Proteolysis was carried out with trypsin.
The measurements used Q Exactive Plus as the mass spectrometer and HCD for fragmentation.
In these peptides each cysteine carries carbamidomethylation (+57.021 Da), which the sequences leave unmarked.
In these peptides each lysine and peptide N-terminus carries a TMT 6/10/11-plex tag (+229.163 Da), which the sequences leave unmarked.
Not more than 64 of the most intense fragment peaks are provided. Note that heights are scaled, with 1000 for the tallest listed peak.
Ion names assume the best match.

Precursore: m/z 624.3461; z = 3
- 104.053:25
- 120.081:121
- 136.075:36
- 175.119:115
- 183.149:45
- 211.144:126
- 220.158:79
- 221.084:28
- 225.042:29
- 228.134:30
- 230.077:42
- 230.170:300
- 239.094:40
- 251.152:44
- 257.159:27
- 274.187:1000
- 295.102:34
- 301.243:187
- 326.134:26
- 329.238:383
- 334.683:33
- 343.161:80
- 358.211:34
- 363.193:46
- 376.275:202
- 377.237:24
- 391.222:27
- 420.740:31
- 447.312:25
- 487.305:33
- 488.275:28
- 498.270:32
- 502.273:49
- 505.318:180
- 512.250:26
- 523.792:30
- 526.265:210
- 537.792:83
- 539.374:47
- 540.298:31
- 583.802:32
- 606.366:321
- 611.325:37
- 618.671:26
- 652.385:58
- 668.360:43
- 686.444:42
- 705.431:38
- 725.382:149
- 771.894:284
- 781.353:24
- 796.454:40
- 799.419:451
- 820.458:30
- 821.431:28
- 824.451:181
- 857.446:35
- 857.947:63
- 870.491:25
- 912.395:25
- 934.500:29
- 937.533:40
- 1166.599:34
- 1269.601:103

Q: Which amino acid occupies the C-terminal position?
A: It is lysine (K).

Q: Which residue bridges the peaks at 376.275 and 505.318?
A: The spacing of 129.043 matches glutamate (E), whose residue mass is 129.043.

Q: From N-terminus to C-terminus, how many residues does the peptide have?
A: Number of residues: 12.

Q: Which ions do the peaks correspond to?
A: y1+ +K 376.275, y2+ +E 505.318, y3+ +T 606.366, y4+ +V 705.431, y5+ +D 820.458, y6+ +N 934.500, b1+ +F 377.237, b2+ +Y 540.298, b3+ +Q 668.360, b4+ +G 725.382, b5+ +V 824.451, b6+ +L 937.533, b8+ +ND 1166.599, y2-H2O+ 487.305, a5+ 796.454, precursor-NH3+++ 618.671, int LND 343.161, imm F 120.081, imm Y 136.075, cleaved tag 230.170

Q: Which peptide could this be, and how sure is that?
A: FYQGVLNDVTEK
How sure: 90%

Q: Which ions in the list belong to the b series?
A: b1, b2, b3, b4, b5, b6 and b8.

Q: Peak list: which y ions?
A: y1, y2, y3, y4, y5 and y6.